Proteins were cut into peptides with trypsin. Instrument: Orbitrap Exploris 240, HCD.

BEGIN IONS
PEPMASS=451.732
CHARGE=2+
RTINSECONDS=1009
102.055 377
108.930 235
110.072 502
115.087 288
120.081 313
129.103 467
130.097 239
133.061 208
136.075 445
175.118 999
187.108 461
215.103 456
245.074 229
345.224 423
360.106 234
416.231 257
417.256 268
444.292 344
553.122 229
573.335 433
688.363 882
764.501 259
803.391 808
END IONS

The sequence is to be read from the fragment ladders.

Neutral precursor mass: 901.449 Da, from m/z 451.732 at charge 2+.

Series: y; read from: C-terminus; start: water plus a proton (19.018):
y1 175.118: +156.100 = R
y3 345.224: +170.106 = a gap, perhaps A + V, or G + L/I
y4 444.292: +99.068 = V
y5 573.335: +129.043 = E
y6 688.363: +115.028 = D
y7 803.391: +115.028 = D
Last y ion to MH+: 99.07 = V

What the steps support is VDDEV<gap 170.106>R; they leave the rest open.

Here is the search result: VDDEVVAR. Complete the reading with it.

170.106: VA, 170.106 by calculation
The peptide's calculated mass is 901.451 Da.

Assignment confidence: 99%
What each peak is: y1 (175.12), y6 (688.36), y7 (803.39), a2 (187.11), b2 (215.10), y5 (573.34), y3 (345.22), immonium E (102.06), y4 (444.29), DDE internal (360.11)